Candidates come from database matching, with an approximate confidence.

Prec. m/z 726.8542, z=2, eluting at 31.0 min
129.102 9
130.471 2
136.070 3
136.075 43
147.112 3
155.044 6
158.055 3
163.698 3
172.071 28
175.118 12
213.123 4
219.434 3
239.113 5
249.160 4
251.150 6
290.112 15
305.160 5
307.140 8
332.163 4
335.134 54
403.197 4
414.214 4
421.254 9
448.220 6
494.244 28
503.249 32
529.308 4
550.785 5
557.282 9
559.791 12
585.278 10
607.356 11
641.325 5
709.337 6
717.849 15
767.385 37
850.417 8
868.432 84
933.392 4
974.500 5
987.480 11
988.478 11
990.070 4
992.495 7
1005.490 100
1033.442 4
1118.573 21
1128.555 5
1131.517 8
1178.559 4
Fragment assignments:
mz,ion
136.08,imm. Y
155.04,b(2)-NH3
172.07,b(2)
175.12,y(1)
239.11,internal HT
251.15,internal LH
305.16,y(2)-NH3
307.14,a(3)
335.13,b(3)
414.21,internal YLH
421.25,y(3)
448.22,b(4)
494.24,y(8)-H2O^2
503.25,y(8)^2
550.79,y(9)-H2O^2
557.28,a(5)
559.79,y(9)^2
585.28,b(5)
607.36,y(5)
641.33,y(10)^2
717.85,prec-H2O^2
767.39,y(6)
850.42,y(7)-H2O
868.43,y(7)
933.39,b(8)
987.48,y(8)-H2O
988.48,y(8)-H2O+i
1005.49,y(8)
1118.57,y(9)
1131.52,b(10)
Best match: GNYLHTC[Carbamidomethyl]SVVFR, probability 99%
Chemical formula: C64H97N19O18S; Calculated monoisotopic mass: 1451.6980 Da; Precursor mass error: -2.8 ppm; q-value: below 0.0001; Protein: Candidate beta-D-/alpha-L glycosyltransferase Glycosyltransferase family 2 (Fjoh_0318, A5FN69); Residues: 160-171; Protein's organism: Flavobacterium johnsoniae; Measured neutral mass: 1451.694 Da

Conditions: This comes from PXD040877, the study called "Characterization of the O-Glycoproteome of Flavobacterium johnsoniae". This one is from Flavobacterium johnsoniae UW101. Experimental condition: strain: UW101; extract: SDS-PAGE gel bands, trypsin digest. Proteolysis: trypsin. Acquisition was done on Orbitrap Fusion Lumos.